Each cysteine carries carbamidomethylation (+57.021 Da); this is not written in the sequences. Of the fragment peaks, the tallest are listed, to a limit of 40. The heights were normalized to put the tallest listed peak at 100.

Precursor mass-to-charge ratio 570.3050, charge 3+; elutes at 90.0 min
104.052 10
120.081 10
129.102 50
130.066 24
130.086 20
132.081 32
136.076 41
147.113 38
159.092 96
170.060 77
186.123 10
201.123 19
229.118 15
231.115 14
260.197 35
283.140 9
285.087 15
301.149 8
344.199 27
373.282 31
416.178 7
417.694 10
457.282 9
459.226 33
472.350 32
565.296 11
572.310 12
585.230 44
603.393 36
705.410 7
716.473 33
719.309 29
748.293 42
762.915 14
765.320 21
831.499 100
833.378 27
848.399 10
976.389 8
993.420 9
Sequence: WDGKDYIDLMVLIK [high, 99%]
PTMs: none | Molecular formula: C80H125N17O22S | Precursor error: +1.5 ppm | Matched intensity: 72% | Bond coverage: 8 of 13 | Protein match: Aconitate hydratase, mitochondrial (mAcon2, Q8T4D6) | Species: Drosophila melanogaster | Neutral mass: 1707.893 Da
Identified fragments: imm. M (104.05); y1-H2O (129.10); y1-NH3 (130.09); imm. Y (136.08); y1 (147.11); imm. W (159.09); internal-GK (186.12); internal-ID-CO (201.12); internal-ID (229.12); internal-MV (231.12); y2 (260.20); internal-DGK (301.15); internal-LMV (344.20); y3 (373.28); internal-DGKD (416.18); internal-LMVL (457.28); internal-DLMV (459.23); y4 (472.35); b5-NH3 (585.23); y5 (603.39); y6 (716.47); b6-NH3 (748.29); b6 (765.32); y7 (831.50)

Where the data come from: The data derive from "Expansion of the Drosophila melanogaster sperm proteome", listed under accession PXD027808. The specimen is from Drosophila melanogaster. Experimental condition: strain: w1118; material: sperm from seminal vesicles; time: 7 days old; medium: cornmeal medium. Digestion was done with trypsin. Tandem mass spectra were obtained on Q Exactive.